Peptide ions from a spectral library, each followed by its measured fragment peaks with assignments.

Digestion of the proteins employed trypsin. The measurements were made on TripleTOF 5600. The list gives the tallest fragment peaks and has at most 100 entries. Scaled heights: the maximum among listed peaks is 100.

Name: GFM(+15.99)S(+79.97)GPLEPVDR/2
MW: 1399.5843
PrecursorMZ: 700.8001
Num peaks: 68
120.082 6 imm. F
136.071 3
153.065 2
175.120 11 y1
177.103 5 a2
205.094 5 b2
210.088 3
217.066 5
224.102 3
230.107 3
265.154 4
273.120 3 y2-NH3
290.143 6 y2
295.103 4
337.192 4
352.134 3 b3
395.141 4
415.157 4
421.151 7 b4-H3PO4
433.168 3
466.226 4
469.243 6 y4-NH3
478.178 6 b5-H3PO4
486.266 100 y4
517.773 4
550.269 1
598.317 6
599.299 7
609.161 5
615.307 26 y5
651.811 19 p-H3PO4^2+
652.325 9
660.309 5
670.298 5
688.310 11 b7-H3PO4
691.802 7 p-H2O^2+
728.388 6 y6
753.357 6
786.284 6 b7
799.341 6
807.415 3
817.353 24 b8-H3PO4
818.346 3
825.446 30 y7
882.467 19 y8
915.334 15 b8
924.451 3
951.488 21 y9-H3PO4
969.510 3
979.484 10
1013.487 2 b10-H3PO4
1014.461 2
1034.516 4
1049.466 11 y9
1060.554 2
1069.500 2
1098.529 14 y10-H3PO4
1101.559 2
1111.463 4 b10
1145.497 2
1191.542 1
1196.494 2 y10
1197.536 2
1199.570 1
1226.489 3 b11
1254.588 1
1261.610 1
1400.595 91 p
Certainty: 99%

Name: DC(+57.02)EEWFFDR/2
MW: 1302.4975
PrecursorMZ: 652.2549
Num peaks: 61
102.058 7
120.082 25 imm. F
133.059 30
159.082 11
175.122 10 y1
182.116 10
185.056 17
197.099 7
199.065 7
230.110 10
248.072 39 a2
259.033 38
259.100 14
267.149 15
267.211 15
276.066 38 b2
286.105 11
290.085 11
290.157 26
298.124 11
306.171 14
314.102 30
386.272 14
387.089 10
405.108 30 b3
437.218 34 y3
454.230 10
511.250 10
534.146 32 b4
567.267 19 y4-NH3
576.260 17
579.239 10
584.286 79 y4
617.284 25
634.312 61
643.258 11 p-H2O^2+
770.355 100 y5
771.371 23
773.380 7
777.231 12
839.292 7
849.271 7 b6-H2O
871.356 14
881.394 10 y6-H2O
899.406 81 y6
900.367 10
1010.438 20 y7-H2O
1011.425 10 y7-NH3
1014.364 7 b7
1028.429 65 y7
1028.476 24
1029.457 14
1067.579 8
1081.591 7
1199.473 7
1373.526 3
1425.651 3
1426.595 3
1462.535 3
1518.233 3
1655.752 4
Certainty: 99%

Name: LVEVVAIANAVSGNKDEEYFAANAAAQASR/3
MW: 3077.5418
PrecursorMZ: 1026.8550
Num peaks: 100
120.080 3 imm. F
136.074 2 imm. Y
144.072 1
168.068 1
175.118 1 y1
185.166 2 a2
186.077 2
199.098 1
213.157 6 b2
257.119 4
262.151 13 y2
263.136 2
272.151 2
328.184 3 int VEV
333.188 12 y3
342.190 5
348.136 2
374.216 3
404.269 3
413.273 4 a4
427.258 3 int VEVV
441.272 3 b4
461.242 10 y4
512.310 5
532.279 27 y5
540.343 5 b5
603.322 26 y6
607.192 3
611.371 10 b6
625.395 3
665.228 4
674.353 17 y7
723.270 11
741.286 7
767.858 4
781.305 9
788.401 30 y8
799.318 9
857.366 15
859.444 21 y9
860.433 17
875.383 14
915.419 5
919.943 4
930.473 20 y10
933.416 28
951.418 9
980.583 7 b10
991.458 4 y19-H2O^2+
992.429 5
1002.005 5
1009.480 100
1021.514 11
1021.649 9
1075.552 2
1077.542 21 y11
1078.524 6
1079.617 3
1111.066 5
1146.585 7
1178.552 4
1204.124 4
1235.093 9
1239.130 8
1270.132 8 y25^2+
1271.597 4
1274.646 10
1310.141 5
1310.669 5
1320.162 9
1369.678 7
1374.166 3
1374.682 6
1409.641 2
1410.687 3
1425.622 2
1434.195 6
1453.235 10
1453.656 1
1512.224 2
1581.850 2
1613.739 3 y15
1653.775 1
1681.677 1
1696.794 1
1709.873 2 b17
1711.964 1
1725.724 1
1741.763 1
1752.834 1
1790.910 1
1840.930 2
1982.905 1 y19-NH3
2149.080 3 b20
2151.058 5
2220.135 14 b21
2476.229 22 b24
2540.227 7
2818.444 11
3079.571 68
Certainty: 99%